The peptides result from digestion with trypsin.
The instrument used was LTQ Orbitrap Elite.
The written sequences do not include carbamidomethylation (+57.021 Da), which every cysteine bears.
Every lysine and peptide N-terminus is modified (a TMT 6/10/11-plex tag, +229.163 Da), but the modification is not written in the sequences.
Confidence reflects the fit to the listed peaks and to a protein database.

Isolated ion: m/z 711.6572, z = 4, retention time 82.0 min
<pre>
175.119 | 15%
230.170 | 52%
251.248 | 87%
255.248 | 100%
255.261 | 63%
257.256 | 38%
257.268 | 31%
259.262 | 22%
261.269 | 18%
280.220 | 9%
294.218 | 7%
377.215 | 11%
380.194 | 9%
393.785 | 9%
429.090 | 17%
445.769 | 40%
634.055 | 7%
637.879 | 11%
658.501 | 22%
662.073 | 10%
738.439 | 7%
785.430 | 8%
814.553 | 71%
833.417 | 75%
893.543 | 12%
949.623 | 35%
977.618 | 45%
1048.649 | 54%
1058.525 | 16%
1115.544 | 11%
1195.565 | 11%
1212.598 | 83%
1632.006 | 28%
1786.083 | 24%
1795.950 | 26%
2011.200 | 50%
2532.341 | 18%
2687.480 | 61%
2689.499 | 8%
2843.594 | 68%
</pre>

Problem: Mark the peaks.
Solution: y1 at 175.119, y3 at 377.215, y7 at 833.417, y9 at 1058.525, y10 at 1115.544, y11 at 1212.598, y12++ at 785.430, y14 at 1795.950, b1++ at 294.218, b3 at 814.553, b4 at 977.618, b5 at 1048.649, b7++ at 637.879, b8 at 1632.006, b10 at 1786.083, b10++ at 893.543, b12 at 2011.200, y11-NH3 at 1195.565, a2 at 658.501, a4 at 949.623, prec at 2843.594, internal PGPQ at 380.194, whole tag at 230.170

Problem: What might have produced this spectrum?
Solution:
1. KVQYAPEKPGPQPMVETTR, confident

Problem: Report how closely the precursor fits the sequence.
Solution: +0.5 ppm, based on a calculated m/z of 711.6569.

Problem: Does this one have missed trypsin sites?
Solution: Missed sites: 1, after K1.